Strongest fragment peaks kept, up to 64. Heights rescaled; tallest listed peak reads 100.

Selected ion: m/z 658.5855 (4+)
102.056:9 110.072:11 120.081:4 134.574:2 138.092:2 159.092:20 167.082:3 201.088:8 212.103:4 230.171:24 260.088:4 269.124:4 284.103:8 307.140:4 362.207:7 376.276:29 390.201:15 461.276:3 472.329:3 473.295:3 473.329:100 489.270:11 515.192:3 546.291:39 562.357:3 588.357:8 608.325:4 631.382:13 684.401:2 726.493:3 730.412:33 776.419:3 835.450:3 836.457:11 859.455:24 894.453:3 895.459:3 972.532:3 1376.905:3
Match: (+229.16)-C(+57.02)VGIAEIDGSIWNPNGMDPK(+229.16) 99%
Theoretical neutral mass: 2630.3238 Da | Source protein: glutamate dehydrogenase [NAD(P)(+)] (glud1b, Q6P3L9) | Order taken from the database: I4-A5, D8-N15, G16-M17
Interpreted peaks:
102.056 9 immonium E
110.072 11 unknown
120.081 4 unknown
134.574 2 unknown
138.092 2 unknown
159.092 20 immonium W
167.082 3 unknown
201.088 8 AE internal
212.103 4 NP internal
230.171 24 tag ion
260.088 4 DGS internal
269.124 4 PNG internal
284.103 8 unknown
307.140 4 unknown
362.207 7 a1
376.276 29 y1
390.201 15 b1
461.276 3 a2
472.329 3 unknown
473.295 3 unknown
473.329 100 y2
489.270 11 b2
515.192 3 PNGMD internal
546.291 39 b3
562.357 3 unknown
588.357 8 y3
608.325 4 unknown
631.382 13 unknown
684.401 2 unknown
726.493 3 unknown
730.412 33 b5
776.419 3 y5
835.450 3 unknown
836.457 11 unknown
859.455 24 b6
894.453 3 unknown
895.459 3 unknown
972.532 3 b7
1376.905 3 unknown

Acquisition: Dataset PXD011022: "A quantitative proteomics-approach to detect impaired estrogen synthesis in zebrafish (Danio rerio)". The sample analysed here came from Danio rerio. Recorded for this sample: material: liver; time: 21 days exposure. Protein digestion was performed with trypsin. Spectra were acquired on Q Exactive.